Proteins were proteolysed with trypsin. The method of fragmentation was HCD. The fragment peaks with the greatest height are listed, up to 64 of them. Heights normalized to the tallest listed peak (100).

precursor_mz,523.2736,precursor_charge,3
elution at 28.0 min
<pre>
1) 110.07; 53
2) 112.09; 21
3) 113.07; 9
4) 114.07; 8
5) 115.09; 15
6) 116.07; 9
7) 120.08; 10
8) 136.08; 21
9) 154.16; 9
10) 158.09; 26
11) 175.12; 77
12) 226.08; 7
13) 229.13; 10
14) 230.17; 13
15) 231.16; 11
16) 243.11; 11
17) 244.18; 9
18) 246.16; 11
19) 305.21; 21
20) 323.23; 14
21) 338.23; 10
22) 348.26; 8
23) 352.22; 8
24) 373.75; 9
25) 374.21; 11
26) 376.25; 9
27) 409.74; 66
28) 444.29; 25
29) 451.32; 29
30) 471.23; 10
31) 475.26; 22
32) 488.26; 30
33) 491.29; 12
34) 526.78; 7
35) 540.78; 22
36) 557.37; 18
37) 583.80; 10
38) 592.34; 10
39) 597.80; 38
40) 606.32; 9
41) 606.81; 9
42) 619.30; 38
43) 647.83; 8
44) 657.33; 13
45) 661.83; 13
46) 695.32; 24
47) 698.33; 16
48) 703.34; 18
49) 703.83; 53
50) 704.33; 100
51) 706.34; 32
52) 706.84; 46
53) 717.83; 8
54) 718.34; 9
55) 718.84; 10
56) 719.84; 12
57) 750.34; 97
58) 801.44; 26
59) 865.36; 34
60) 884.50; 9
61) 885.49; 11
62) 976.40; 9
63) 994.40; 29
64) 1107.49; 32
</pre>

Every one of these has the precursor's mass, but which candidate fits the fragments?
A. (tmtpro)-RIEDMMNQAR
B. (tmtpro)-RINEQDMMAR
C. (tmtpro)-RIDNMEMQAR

A - (tmtpro)-RIEDMMNQAR. Number of matched b and y ions: 16 for A, 6 for B and 8 for C.

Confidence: 99%
Fragment ions:
- 112.09: R-NH3 immonium
- 158.09: y1-NH3+
- 175.12: y1+
- 229.13: y2-NH3+
- 231.16: b1++
- 243.11: internal NQ
- 246.16: y2+
- 305.21: tag ion
- 352.22: b3++
- 374.21: y3+
- 409.74: b4++
- 471.23: y4-NH3+
- 475.26: b5++
- 488.26: y4+
- 540.78: b6++
- 557.37: b2-NH3+
- 597.80: b7++
- 619.30: y5+
- 661.83: b8++
- 750.34: y6+
- 801.44: b4-NH3+
- 865.36: y7+
- 976.40: y8-H2O+
- 994.40: y8+
- 1107.49: y9+